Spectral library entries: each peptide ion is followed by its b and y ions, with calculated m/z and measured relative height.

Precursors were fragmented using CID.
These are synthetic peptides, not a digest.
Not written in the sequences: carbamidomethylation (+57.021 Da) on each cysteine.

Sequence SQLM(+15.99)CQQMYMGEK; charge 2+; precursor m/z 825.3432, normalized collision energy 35
276.155:0.03 "y_2",
329.182:0.08 "b_3",
333.177:0.21 "y_3",
379.664:0.01 "y_6++",
464.217:0.33 "y_4",
476.217:0.10 "b_4",
587.738:0.03 "y_9++",
627.281:0.41 "y_5",
636.248:0.04 "b_5",
661.256:0.12 "y_10++",
717.798:1.00 "y_11++",
758.321:0.30 "y_6",
764.307:0.10 "b_6",
886.380:0.25 "y_7",
892.365:0.12 "b_7",
1014.438:0.16 "y_8",
1023.406:0.18 "b_8",
1174.469:0.52 "y_9",
1186.469:0.23 "b_9",
1317.509:0.24 "b_10",
1321.504:0.36 "y_10",
1374.531:0.03 "b_11",
1434.588:0.18 "y_11",
1503.573:0.13 "b_12"

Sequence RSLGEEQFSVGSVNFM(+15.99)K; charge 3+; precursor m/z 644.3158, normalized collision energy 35
244.140:0.01 "b_2",
272.148:0.01 "b_5++",
278.133:0.01 "y_4++",
294.148:0.03 "y_2",
327.668:0.01 "y_5++",
336.669:0.01 "b_6++",
357.224:0.01 "b_3",
371.184:0.01 "y_6++",
399.694:0.04 "y_7++",
400.698:0.03 "b_7++",
414.246:0.01 "b_4",
441.217:0.08 "y_3",
449.229:0.06 "y_8++",
474.233:0.17 "b_8++",
492.745:0.04 "y_9++",
517.749:0.22 "b_9++",
543.289:0.04 "b_5",
555.260:0.28 "y_4",
566.279:0.06 "y_10++",
567.283:0.47 "b_10++",
595.794:0.33 "b_11++",
630.308:0.17 "y_11++",
639.310:0.01 "b_12++",
654.328:0.10 "y_5",
672.331:0.04 "b_6",
688.844:0.07 "b_13++",
694.829:0.01 "y_12++",
741.360:0.20 "y_6",
745.865:0.07 "b_14++",
759.351:0.01 "y_13++",
787.861:0.01 "y_14++",
798.381:1.00 "y_7",
800.390:0.18 "b_7",
819.400:0.09 "b_15++",
844.403:0.01 "y_15++",
887.919:0.01 "y_16++",
892.917:0.24 "b_16++",
897.450:0.11 "y_8",
947.458:0.06 "b_8",
984.482:0.09 "y_9",
1034.490:0.06 "b_9",
1131.550:0.01 "y_10",
1133.559:0.03 "b_10",
1190.580:0.01 "b_11",
1259.609:0.01 "y_11",
1277.612:0.01 "b_12",
1376.680:0.01 "b_13"

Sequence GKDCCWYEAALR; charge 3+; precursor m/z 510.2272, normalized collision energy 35
151.079:0.01 "b_3++",
175.119:0.06 "y_1",
180.124:0.01 "y_3++",
186.124:0.13 "b_2",
215.642:0.02 "y_4++",
231.094:0.01 "b_4++",
280.164:0.05 "y_5++",
288.203:0.14 "y_2",
301.151:0.01 "b_3",
311.110:0.01 "b_5++",
359.240:0.40 "y_3",
361.695:0.19 "y_6++",
404.149:0.24 "b_6++",
430.277:0.93 "y_4",
454.735:0.08 "y_7++",
461.181:0.05 "b_4",
485.681:0.70 "b_7++",
534.750:0.03 "y_8++",
550.202:0.53 "b_8++",
559.320:1.00 "y_5",
585.721:0.20 "b_9++",
614.766:0.01 "y_9++",
621.212:0.12 "b_5",
621.239:0.12 "b_10++",
672.279:0.06 "y_10++",
677.781:0.03 "b_11++",
722.383:0.25 "y_6",
736.326:0.06 "y_11++",
807.291:0.16 "b_6",
908.462:0.01 "y_7",
970.355:0.09 "b_7",
1068.493:0.01 "y_8",
1099.397:0.01 "b_8",
1170.434:0.01 "b_9",
1241.471:0.01 "b_10"

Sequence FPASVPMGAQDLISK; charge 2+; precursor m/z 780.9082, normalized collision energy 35
234.145:0.01 "y_2",
245.128:0.01 "b_2",
316.166:0.04 "b_3",
347.229:0.01 "y_3",
387.721:0.01 "y_7++",
403.198:0.02 "b_4",
416.232:0.01 "y_8++",
460.313:0.02 "y_4",
481.752:0.01 "y_9++",
502.266:0.12 "b_5",
530.279:0.03 "y_10++",
575.340:0.01 "y_5",
579.813:0.01 "y_11++",
599.319:0.01 "b_6",
623.329:0.02 "y_12++",
658.848:0.01 "y_13++",
703.398:0.02 "y_6",
707.374:0.05 "y_14++",
730.359:0.02 "b_7",
774.436:0.01 "y_7",
787.381:0.01 "b_8",
831.457:0.03 "y_8",
858.418:0.01 "b_9",
962.498:0.02 "y_9",
986.476:0.01 "b_10",
1059.550:1.00 "y_10",
1101.503:0.03 "b_11",
1158.619:0.05 "y_11",
1214.587:0.02 "b_12",
1245.651:0.06 "y_12",
1316.688:0.04 "y_13",
1327.672:0.02 "b_13",
1413.741:0.01 "y_14",
1414.703:0.01 "b_14"